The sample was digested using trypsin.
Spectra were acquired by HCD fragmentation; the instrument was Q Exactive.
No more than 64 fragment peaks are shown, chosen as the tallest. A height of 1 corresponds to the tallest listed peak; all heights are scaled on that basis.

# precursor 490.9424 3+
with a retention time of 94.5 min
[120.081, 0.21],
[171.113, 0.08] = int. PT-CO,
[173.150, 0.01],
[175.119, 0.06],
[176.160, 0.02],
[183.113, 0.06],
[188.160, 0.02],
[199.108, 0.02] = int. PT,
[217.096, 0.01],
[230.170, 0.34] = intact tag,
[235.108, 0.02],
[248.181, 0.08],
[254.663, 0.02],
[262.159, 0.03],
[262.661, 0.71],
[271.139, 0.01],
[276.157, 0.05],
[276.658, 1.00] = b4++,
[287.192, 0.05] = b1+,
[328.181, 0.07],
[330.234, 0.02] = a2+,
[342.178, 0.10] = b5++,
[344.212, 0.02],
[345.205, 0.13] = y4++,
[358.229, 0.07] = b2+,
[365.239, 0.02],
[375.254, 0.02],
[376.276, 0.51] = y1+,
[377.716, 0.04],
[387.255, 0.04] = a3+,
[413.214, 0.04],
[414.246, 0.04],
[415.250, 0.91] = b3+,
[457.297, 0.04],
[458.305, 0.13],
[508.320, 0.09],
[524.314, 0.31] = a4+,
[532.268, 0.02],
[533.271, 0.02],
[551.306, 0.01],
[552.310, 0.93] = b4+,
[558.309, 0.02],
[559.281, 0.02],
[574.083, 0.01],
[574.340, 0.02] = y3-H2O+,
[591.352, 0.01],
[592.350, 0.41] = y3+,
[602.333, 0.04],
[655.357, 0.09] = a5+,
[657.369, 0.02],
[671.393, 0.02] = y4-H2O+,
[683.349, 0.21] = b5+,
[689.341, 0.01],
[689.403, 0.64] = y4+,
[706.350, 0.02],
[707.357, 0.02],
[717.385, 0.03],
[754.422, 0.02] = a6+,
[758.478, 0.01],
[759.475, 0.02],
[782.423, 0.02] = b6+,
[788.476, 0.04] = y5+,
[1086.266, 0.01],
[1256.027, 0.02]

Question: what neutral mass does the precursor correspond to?
M = (m/z − 1.00728) × 3 = 1469.805 Da.

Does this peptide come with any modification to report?
Yes. Reportable: a TMT 6/10/11-plex tag on the N-terminus and a TMT 6/10/11-plex tag on K10.

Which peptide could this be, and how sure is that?
1. (+229.16)-GAGHMVPTDK(+229.16) (prob. 0.99)

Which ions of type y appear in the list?
y1, y3, y4 and y5.

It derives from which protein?
Lysosomal protective protein (CTSA, P10619), residues 454 to 463.